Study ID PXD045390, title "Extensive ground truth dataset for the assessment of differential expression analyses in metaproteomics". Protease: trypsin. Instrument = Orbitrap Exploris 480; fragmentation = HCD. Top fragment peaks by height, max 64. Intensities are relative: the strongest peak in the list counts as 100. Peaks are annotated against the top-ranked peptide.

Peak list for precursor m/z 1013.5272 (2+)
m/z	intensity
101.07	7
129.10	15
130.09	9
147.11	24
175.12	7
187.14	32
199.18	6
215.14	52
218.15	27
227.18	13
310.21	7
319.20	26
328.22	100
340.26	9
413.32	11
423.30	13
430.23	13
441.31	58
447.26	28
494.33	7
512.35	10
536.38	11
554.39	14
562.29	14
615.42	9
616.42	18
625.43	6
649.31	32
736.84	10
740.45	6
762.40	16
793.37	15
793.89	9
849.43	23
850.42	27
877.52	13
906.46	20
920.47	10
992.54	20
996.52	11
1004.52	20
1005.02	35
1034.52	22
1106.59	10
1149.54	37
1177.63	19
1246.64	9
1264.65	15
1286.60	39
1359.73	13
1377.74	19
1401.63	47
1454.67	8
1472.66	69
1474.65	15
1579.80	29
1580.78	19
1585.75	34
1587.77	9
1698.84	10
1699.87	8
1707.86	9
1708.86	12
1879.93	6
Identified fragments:
* 147.11 = y1
* 218.15 = y2
* 319.20 = y3
* 447.26 = y4
* 562.29 = y5
* 649.31 = y6
* 762.40 = y7
* 849.43 = y8
* 920.47 = y9
* 1034.52 = y10
* 1149.54 = y11
* 1286.60 = y12
* 1401.63 = y13
* 1472.66 = y14
* 736.84 = y14^2+
* 1585.75 = y15
* 793.37 = y15^2+
* 1698.84 = y16
* 906.46 = y17^2+
* 215.14 = b2
* 328.22 = b3
* 441.31 = b4
* 554.39 = b5
* 625.43 = b6
* 740.45 = b7
* 877.52 = b8
* 992.54 = b9
* 1106.59 = b10
* 1177.63 = b11
* 1264.65 = b12
* 1377.74 = b13
* 1579.80 = b15
* 1707.86 = b16
* 1879.93 = b18
* 129.10 = y1-18
* 130.09 = y1-17
* 430.23 = y4-17
* 1454.67 = y14-18
* 310.21 = b3-18
* 423.30 = b4-18
* 536.38 = b5-18
* 1246.64 = b12-18
* 1359.73 = b13-18
* 187.14 = a2
* 413.32 = a4
* 1004.52 = parent-18^2+
* 1005.02 = parent-17^2+
* 199.18 = int. IL-28
* 227.18 = int. IL
* 340.26 = int. ILL
* 101.07 = imm(Q)
* 1708.86 = b16 M+1
Candidate: TILLLADHDNASLSDQTAK
Reliability: 99%
Calculated monoisotopic mass: 2025.0378 Da
Matched intensity: 88%
Precursor neutral mass: 2025.040 Da
Stretches of unproven order: T1-I2